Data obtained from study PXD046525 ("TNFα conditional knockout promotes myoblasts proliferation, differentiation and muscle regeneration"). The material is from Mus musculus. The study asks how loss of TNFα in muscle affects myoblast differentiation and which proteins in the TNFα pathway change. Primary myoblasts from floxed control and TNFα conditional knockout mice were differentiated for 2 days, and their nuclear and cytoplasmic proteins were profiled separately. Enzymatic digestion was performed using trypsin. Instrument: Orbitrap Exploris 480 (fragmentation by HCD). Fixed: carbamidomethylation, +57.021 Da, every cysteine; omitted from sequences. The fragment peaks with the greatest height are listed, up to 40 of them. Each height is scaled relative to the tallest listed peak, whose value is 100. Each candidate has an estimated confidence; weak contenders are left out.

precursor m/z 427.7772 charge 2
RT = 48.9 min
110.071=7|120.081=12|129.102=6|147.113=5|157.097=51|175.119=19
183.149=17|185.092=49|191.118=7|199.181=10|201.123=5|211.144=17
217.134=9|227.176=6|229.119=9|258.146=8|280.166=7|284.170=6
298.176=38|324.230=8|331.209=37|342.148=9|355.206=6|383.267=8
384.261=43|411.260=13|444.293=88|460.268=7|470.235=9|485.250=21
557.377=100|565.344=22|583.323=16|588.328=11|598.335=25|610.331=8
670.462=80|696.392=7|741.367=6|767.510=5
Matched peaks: 175.12 -> y1, 331.21 -> y3, 444.29 -> y4, 557.38 -> y5, 670.46 -> y6, 767.51 -> y7, 384.26 -> y7(2+), 185.09 -> b2, 298.18 -> b3, 411.26 -> b4, 280.17 -> b3-H2O, 157.10 -> a2, 383.27 -> a4, 183.15 -> internal PL-CO, 199.18 -> internal LL-CO, 211.14 -> internal PL, 227.18 -> internal LL, 324.23 -> internal PLL
Hits:
1) SPLLIGVR | 99%
Bonds covered: 6 of 7; Observed mass: 853.540 Da; Residues whose order the peaks leave open: G6-V7